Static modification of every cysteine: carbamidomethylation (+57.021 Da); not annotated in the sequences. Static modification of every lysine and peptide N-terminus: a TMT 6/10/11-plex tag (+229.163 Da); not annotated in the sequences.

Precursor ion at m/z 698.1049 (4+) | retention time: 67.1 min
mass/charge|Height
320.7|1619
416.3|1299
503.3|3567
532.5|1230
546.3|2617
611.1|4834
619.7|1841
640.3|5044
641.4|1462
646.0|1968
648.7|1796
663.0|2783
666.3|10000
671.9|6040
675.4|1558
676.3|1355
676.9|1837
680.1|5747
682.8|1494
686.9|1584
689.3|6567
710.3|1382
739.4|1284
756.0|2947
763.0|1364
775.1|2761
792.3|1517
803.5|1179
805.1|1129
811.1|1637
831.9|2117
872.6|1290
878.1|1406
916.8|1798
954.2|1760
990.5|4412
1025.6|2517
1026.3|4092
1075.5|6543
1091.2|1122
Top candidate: CVEWEKEEGGSTEAVHSGLAR (prob. 0.99)
Precursor error: +1.8 ppm
Matched intensity: 43%
Bonds covered: 12 of 20
From protein: Probable E3 ubiquitin-protein ligase HECTD4 (HECTD4, Q9Y4D8)
Location: 1334-1354
Taxon: Homo sapiens
Peak annotations:
ion	m/z
y(4)	416.3
y(5) +S	503.3
y(6) +H	640.3
y(6)^2	320.7
y(7) +V	739.4
y(17)^3	663.0
b(6)^2	646.0
b(7)^2 +E	710.3
b(8)^2 +E	775.1
b(9)^2 +G	803.5
b(10)^2 +G	831.9
b(13)^2 +STE	990.5
b(14)^2 +A	1026.3
b(15)^2 +V	1075.5
b(20)^3	872.6
y(14)-H2O^2	676.9
b(17)^3 or y(8)-H2O	792.3
y(6) isotope	641.4

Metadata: Sample: Homo sapiens. Sample details: run type: fraction series; material: hiPSC-derived pancreatic endocrine cells and adult pancreatic islets (mixed in TMT pool); extract: basic pH reversed-phase peptide fraction. The digesting enzyme was trypsin. Which instrument and fragmentation? Orbitrap Fusion and CID. Fragments were measured at unit resolution, so match them within 0.5 m/z.